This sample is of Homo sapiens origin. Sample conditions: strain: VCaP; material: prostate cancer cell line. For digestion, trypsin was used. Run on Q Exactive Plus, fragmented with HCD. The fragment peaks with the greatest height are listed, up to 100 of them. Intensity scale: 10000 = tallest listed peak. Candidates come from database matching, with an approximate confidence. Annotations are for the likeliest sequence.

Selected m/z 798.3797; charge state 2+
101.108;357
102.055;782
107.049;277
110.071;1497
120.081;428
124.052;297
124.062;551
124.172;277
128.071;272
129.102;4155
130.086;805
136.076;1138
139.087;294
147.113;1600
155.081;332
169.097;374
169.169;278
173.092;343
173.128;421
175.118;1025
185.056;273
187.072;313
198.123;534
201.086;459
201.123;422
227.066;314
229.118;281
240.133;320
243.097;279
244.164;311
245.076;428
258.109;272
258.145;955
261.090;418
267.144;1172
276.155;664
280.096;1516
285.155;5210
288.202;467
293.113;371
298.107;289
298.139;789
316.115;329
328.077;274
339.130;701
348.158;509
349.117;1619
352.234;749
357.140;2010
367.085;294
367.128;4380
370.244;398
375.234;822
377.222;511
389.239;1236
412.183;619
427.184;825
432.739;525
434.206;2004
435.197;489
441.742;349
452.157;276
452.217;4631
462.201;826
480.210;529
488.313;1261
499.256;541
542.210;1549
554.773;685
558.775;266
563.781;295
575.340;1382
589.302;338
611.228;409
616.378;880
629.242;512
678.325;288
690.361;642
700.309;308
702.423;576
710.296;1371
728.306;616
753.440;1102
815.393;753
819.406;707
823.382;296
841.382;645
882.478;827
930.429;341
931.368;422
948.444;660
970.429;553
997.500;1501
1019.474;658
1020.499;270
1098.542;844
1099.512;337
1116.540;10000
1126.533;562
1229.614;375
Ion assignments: 147.11 y1 +K; 276.16 y2 +E; 389.24 y3 +L; 488.31 y4 +V; 575.34 y5 +S; 690.36 y6 +D; 819.41 y7 +E; 948.44 y8 +E; 1116.54 y10 +PA; 558.78 y10^2; 1229.61 y11 +L; 280.10 b2 +KC[Trioxidation]; 367.13 b3 +S; 480.21 b4 +L; 129.10 y1-18; 130.09 y1-17; 258.15 y2-18; 930.43 y8-18; 1098.54 y10-18; 1099.51 y10-17; 349.12 b3-18; 462.20 b4-18; 101.11 a1; 339.13 a3; 452.22 a4; 298.14 int. PAE; 427.18 int. PAEE; 542.21 int. PAEED; 629.24 int. PAEEDS; 102.06 imm E
Proposed sequence: KC[Trioxidation]SLPAEEDSVLEK
Est. probability: 0.25